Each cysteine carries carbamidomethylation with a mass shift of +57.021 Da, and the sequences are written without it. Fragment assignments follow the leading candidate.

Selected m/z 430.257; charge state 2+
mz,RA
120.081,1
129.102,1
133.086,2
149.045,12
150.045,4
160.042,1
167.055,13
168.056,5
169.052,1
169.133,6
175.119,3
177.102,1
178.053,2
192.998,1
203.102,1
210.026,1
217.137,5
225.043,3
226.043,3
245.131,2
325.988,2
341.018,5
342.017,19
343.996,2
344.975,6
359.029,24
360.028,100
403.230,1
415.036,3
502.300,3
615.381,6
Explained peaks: y1 (175.119), a2 (217.137), b2 (245.131), y3 (403.230), y4 (502.300), y5 (615.381)
Peptide call: LMIVVER, fairly high
Mods: none
Calculated mass: 858.4997 Da
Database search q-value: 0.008
Stretches of unproven order: L1-M2, V5-E6

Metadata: Proteins were cut into peptides with trypsin. Recorded on Orbitrap Fusion. Multiply charged fragments may be listed at their singly charged m/z, since the data were charge-deconvoluted.